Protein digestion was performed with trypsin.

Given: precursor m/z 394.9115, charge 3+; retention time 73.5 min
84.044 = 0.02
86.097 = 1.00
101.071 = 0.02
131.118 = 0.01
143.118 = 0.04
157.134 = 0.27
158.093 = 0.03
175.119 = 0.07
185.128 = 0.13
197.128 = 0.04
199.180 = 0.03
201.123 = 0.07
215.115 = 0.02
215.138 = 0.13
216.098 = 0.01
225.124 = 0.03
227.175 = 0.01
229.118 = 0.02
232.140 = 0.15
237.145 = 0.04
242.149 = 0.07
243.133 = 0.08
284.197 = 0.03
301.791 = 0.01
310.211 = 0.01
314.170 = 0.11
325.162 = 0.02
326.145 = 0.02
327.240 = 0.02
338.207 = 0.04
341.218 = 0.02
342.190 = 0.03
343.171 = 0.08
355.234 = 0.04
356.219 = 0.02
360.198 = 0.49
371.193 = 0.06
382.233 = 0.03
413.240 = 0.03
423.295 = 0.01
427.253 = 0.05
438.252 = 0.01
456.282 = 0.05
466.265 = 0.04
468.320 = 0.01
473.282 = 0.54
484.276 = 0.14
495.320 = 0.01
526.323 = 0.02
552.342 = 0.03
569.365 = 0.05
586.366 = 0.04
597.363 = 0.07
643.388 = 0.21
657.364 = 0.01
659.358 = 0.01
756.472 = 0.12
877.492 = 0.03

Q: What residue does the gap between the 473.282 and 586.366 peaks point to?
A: The match is leucine or isoleucine (L/I): gap 113.084, residue mass 113.084.

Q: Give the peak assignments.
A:
m/z 86.097: L/I immonium
m/z 473.282: y4
m/z 360.198: y3
m/z 157.134: a2
m/z 643.388: y6
m/z 232.140: y2
m/z 185.128: b2
m/z 215.138: internal IE-CO
m/z 756.472: y7
m/z 314.170: b3
m/z 343.171: y3-NH3
m/z 243.133: internal IE
m/z 242.149: internal IQ
m/z 175.119: y1
m/z 597.363: b6
m/z 427.253: b4
m/z 569.365: a6
m/z 355.234: internal IIQ
m/z 237.145: y4(2+)
m/z 586.366: y5
m/z 338.207: internal IEI-H2O
m/z 225.124: internal IE-H2O
m/z 158.093: y1-NH3
m/z 284.197: internal ILG
m/z 342.190: y3-H2O
m/z 199.180: internal IL-CO
m/z 413.240: internal EILG
m/z 356.219: internal IEI
m/z 215.115: y2-NH3
m/z 84.044: E-H2O immonium
m/z 101.071: Q immonium
m/z 227.175: internal IL

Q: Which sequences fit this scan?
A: AIEILGIIQGR
Estimated confidence: confident, 99%

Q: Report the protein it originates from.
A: Linoleate diol synthase (SMACR_09193, A0A8S9A3N1), residues 528 to 538 (shared; other genes: 1).